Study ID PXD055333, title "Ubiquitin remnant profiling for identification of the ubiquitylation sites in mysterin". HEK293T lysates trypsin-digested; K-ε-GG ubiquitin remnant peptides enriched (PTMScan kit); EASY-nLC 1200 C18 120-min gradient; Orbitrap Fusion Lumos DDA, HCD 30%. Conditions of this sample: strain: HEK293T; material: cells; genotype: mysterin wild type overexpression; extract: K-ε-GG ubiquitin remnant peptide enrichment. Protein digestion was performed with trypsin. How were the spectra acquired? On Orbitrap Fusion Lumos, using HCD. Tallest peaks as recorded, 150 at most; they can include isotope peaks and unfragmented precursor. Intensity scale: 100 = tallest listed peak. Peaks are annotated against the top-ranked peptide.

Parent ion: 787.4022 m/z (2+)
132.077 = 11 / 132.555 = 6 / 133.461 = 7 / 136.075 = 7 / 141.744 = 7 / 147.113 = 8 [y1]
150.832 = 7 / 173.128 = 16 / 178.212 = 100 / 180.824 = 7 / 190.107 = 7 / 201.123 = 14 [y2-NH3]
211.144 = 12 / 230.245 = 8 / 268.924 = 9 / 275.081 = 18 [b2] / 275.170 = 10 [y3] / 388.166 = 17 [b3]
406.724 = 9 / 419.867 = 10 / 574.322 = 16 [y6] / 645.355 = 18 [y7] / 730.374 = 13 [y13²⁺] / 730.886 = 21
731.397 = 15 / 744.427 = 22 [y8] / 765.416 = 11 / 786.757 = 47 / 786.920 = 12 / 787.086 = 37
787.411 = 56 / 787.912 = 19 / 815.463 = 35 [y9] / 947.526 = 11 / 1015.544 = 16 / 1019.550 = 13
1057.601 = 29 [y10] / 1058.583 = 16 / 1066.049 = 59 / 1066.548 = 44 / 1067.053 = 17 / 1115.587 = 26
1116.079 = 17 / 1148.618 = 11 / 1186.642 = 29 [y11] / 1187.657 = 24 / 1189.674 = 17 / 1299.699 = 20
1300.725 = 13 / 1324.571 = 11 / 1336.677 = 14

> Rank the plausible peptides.
1) NC[Carbamidomethyl]LEK[GG]AVAALDGAK (prob. 99%)